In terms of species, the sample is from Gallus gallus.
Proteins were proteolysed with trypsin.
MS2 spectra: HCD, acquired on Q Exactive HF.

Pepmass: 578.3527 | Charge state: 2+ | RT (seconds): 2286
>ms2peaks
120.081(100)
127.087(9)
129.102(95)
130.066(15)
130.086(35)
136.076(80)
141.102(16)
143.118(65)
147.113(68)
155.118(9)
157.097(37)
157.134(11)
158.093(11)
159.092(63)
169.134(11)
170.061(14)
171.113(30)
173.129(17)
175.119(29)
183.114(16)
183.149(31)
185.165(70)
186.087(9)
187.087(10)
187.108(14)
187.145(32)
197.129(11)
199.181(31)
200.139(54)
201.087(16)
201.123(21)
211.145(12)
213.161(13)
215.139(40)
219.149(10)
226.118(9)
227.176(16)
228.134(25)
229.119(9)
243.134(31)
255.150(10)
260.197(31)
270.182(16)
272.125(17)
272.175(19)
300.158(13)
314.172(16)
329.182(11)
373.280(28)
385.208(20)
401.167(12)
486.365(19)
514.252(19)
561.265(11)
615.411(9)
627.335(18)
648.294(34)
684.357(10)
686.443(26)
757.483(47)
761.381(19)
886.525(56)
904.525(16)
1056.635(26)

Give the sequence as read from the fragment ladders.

Precursor m/z 578.3527, charge 2+, neutral mass 1154.691 Da.

y series read C-terminus first; origin at water plus a proton (19.018):
y1 147.113: +128.095 = K
y2 260.197: +113.084 = L/I
y3 373.280: +113.083 = L/I
y4 486.365: +113.085 = L/I
y5 615.411: +129.046 = E
y6 686.443: +71.032 = A
y7 757.483: +71.040 = A
y8 886.525: +129.042 = E
y10 1056.635: +170.110 = tentatively A + V, or G + L/I, order unknown
From the final y ion to the whole peptide (MH+): 99.06 = V

b ladder from the N-terminus, baseline proton = 1.007:
b ion 157.097: +156.090 = tentatively R, or G + V, order unknown
b ion 270.182: +113.085 = L/I

Given the precursor mass, the b ion at 157.097 and the y ion at 1056.635 break bonds that are 57.03 apart: G

Result: VGIEAAEILLK, 1154.691 Da (calculated). Caveat: nothing in these steps tells L from I.

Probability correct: 0.99
Labelled peaks: 129.102: a2+, 147.113: y1+, 886.525: y8+, 757.483: y7+, 157.097: b2+, 130.086: y1-NH3+, 260.197: y2+, 373.280: y3+, 686.443: y6+, 1056.635: y10+, 385.208: IEAA internal, 486.365: y4+, 272.125: EAA internal, 314.172: IEA internal, 270.182: b3+, 300.158: GIE internal, 401.167: EAAE internal, 615.411: y5+